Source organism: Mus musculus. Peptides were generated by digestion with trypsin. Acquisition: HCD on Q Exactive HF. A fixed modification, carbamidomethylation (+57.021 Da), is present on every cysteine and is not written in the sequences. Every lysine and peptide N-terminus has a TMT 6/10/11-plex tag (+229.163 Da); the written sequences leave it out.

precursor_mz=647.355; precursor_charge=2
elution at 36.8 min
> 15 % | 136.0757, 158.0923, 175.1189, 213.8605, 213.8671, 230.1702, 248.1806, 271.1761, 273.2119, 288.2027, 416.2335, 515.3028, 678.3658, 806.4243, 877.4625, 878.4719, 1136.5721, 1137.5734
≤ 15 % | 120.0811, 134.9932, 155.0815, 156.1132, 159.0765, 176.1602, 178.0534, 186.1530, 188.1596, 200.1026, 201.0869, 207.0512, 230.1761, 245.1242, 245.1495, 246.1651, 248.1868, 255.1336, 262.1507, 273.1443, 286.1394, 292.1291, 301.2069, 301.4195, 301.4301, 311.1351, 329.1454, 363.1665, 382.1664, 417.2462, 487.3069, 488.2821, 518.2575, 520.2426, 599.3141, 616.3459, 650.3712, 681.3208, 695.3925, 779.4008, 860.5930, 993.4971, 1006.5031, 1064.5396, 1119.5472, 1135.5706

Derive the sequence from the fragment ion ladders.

Given a precursor m/z of 647.355 and a charge of 2+, the neutral mass equals 1292.695 Da.

y series (read from the C-terminus; start 19.018, water plus a proton):
y1 175.1189: +156.1011 = R
y2 288.2027: +113.0838 = L/I
y3 417.2462: +129.0435 = E
y4 488.2821: +71.0359 = A
y5 616.3459: +128.0638 = Q
y6 779.4008: +163.0549 = Y
y7 878.4719: +99.0711 = V
y8 993.4971: +115.0252 = D
Step from the final y ion to the whole peptide (MH+): 300.21 = A with the terminal +229.16

b ions in order from the N-terminus, measured from a proton (1.007):
b1 301.2069: +300.1996 = A with the terminal +229.16
b2 416.2335: +115.0266 = D
b3 515.3028: +99.0693 = V
b4 678.3658: +163.0630 = Y
b5 806.4243: +128.0585 = Q
b6 877.4625: +71.0382 = A
b7 1006.5031: +129.0406 = E
From the final b ion to the whole peptide (MH+ minus water): 269.19 = a gap consistent with L/I + R

The peptide ADVYQAELR is the match, with a theoretical mass of 1292.693 Da. Caveat: nothing in these steps tells L from I.

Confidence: secure
Peaks accounted for: 136.0757 (immonium Y) | 158.0923 (y1-NH3) | 175.1189 (y1) | 200.1026 (internal-QA) | 201.0869 (internal-AE) | 230.1702 (intact tag) | 271.1761 (y2-NH3) | 273.2119 (a1) | 288.2027 (y2) | 292.1291 (internal-YQ) | 301.2069 (b1) | 311.1351 (internal-QAE-H2O) | 329.1454 (internal-QAE) | 363.1665 (internal-YQA) | 416.2335 (b2) | 417.2462 (y3) | 487.3069 (a3) | 488.2821 (y4) | 515.3028 (b3) | 599.3141 (y5-NH3) | 616.3459 (y5) | 650.3712 (a4) | 678.3658 (b4) | 779.4008 (y6) | 806.4243 (b5) | 877.4625 (b6) | 878.4719 (y7) | 993.4971 (y8) | 1006.5031 (b7)